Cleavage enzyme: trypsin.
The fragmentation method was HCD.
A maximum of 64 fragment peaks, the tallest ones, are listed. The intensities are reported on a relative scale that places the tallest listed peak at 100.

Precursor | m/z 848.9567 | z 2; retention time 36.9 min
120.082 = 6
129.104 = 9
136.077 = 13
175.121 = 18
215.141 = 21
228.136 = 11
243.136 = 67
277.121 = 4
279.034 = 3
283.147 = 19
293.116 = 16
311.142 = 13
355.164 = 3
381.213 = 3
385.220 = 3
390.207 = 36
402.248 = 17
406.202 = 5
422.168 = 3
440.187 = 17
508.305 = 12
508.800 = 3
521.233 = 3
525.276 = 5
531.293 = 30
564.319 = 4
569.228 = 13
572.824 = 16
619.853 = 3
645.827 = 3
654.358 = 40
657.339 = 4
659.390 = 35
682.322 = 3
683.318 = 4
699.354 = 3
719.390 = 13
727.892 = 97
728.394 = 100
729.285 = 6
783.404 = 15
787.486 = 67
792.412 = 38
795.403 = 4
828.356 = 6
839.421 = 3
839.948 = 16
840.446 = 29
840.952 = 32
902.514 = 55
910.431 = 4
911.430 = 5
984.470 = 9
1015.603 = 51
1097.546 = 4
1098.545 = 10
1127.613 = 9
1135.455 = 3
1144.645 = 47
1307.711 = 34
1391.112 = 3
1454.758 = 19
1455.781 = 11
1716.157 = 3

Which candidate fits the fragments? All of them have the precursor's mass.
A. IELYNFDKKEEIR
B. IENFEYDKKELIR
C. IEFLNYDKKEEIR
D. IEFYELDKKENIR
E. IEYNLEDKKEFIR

IEFYELDKKENIR, choice D. Matches among the b and y ions: 5 for A, 5 for B, 8 for C, 20 for D and 7 for E.

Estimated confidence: 0.99
Annotated peaks: 175.121 (y1); 402.248 (y3); 531.293 (y4); 659.390 (y5); 787.486 (y6); 902.514 (y7); 1015.603 (y8); 508.305 (y8^2+); 1144.645 (y9); 572.824 (y9^2+); 1307.711 (y10); 654.358 (y10^2+); 1454.758 (y11); 727.892 (y11^2+); 792.412 (y12^2+); 243.136 (b2); 390.207 (b3); 682.322 (b5); 795.403 (b6); 910.431 (b7); 385.220 (y3-NH3); 1127.613 (y9-NH3); 564.319 (y9-NH3^2+); 719.390 (y11-NH3^2+); 783.404 (y12-H2O^2+); 215.141 (a2); 839.948 (parent-H2O^2+); 840.446 (parent-NH3^2+); 228.136 (NI internal); 277.121 (EF internal); 283.147 (FY-CO internal); 293.116 (YE internal); 311.142 (FY internal); 406.202 (YEL internal); 440.187 (EFY internal); 521.233 (YELD internal); 569.228 (EFYE internal); 120.082 (imm(F)); 136.077 (imm(Y)); 728.394 (y11^2+ 13C); 840.952 (parent-NH3^2+ 13C)